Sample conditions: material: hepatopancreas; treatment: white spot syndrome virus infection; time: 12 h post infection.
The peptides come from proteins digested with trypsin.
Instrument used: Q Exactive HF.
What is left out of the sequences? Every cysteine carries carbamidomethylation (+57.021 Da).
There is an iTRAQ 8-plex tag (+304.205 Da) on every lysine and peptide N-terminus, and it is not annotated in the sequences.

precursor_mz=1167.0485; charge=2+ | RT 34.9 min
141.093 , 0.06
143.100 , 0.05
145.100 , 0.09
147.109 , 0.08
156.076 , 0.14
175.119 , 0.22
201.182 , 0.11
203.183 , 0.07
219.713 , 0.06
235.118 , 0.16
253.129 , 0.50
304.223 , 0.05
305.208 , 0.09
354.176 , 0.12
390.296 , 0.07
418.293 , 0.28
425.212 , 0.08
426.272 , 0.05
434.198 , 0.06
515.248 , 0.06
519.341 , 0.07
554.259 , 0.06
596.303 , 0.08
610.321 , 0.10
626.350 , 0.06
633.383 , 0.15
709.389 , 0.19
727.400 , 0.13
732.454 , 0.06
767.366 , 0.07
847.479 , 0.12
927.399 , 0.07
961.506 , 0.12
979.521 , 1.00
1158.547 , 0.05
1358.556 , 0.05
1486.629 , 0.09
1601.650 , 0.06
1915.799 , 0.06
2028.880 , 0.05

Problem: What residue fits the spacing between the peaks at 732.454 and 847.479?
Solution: Here the gap is 115.025, a match for aspartate (D) with its residue mass of 115.027.

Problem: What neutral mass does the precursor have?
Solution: The value is 2332.082 Da, the product of (m/z − 1.00728) and 2.

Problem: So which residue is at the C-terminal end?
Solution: Arginine [R].

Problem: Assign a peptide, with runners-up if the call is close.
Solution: LTNVDQSASGEYACVGSDR, secure

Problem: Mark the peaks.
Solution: 175.12: y(1) | 390.30: a(1) | 418.29: b(1) | 434.20: y(4) | 515.25: y(5)-H2O | 519.34: b(2) | 633.38: b(3) | 732.45: b(4) | 847.48: b(5) | 927.40: y(8) | 1158.55: p-NH3++ | 1358.56: y(13) | 1486.63: y(14) | 1601.65: y(15) | 1915.80: y(18)

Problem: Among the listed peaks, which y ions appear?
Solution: y1, y4, y8, y13, y14, y15 and y18.

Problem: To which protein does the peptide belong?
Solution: Putative basement membrane-specific heparan sulfate proteoglycan core protein isoform X11 (C7M84_005268, A0A3R7SUV3), residues 1248 to 1266.

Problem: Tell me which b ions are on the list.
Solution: b1, b2, b3, b4 and b5.

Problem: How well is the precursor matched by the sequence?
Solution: With a calculated m/z of 1167.0527, the error comes to -3.6 ppm.